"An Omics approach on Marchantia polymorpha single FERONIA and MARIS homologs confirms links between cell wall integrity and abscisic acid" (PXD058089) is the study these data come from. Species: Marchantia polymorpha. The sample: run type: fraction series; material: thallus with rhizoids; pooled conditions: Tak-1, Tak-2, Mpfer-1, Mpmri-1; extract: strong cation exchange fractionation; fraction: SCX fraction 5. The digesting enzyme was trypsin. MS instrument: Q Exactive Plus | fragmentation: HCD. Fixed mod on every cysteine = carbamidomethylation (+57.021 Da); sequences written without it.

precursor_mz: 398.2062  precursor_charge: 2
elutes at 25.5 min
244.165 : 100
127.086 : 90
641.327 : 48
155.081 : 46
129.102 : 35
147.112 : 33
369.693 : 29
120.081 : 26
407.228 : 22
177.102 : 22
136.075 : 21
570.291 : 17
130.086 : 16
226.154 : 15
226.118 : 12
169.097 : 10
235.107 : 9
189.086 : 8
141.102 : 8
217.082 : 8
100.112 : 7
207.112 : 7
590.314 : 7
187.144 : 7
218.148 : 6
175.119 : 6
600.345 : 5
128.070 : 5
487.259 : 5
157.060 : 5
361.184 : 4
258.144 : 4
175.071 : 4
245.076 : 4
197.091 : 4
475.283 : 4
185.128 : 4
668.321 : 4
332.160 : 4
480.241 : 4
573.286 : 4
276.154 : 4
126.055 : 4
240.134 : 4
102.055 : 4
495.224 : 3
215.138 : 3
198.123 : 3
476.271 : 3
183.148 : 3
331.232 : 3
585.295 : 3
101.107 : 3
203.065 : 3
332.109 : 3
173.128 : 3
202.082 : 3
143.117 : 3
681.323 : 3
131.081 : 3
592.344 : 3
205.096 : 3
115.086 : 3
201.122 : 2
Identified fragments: 147.112 [y1] | 244.165 [y2] | 407.228 [y3] | 570.291 [y4] | 641.327 [y5] | 369.693 [y6^2+] | 155.081 [b2] | 226.118 [b3] | 129.102 [y1-H2O] | 130.086 [y1-NH3] | 226.154 [y2-H2O] | 361.184 [y6-NH3^2+] | 127.086 [a2] | 198.123 [a3] | 141.102 [int. PA-CO] | 169.097 [int. PA] | 207.112 [int. AY-CO] | 235.107 [int. AY] | 332.160 [int. PAY] | 495.224 [int. PAYY] | 101.107 [immonium K] | 136.075 [immonium Y]
Sequences that fit: {"GPAYYPK": "99%"}
Mods: none; Chemical formula: C39H54N8O10; Cleavages seen: 6 of 6; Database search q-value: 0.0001; Protein match: Era-type G domain-containing protein (AXG93_1040s1460, A0A176VGG6)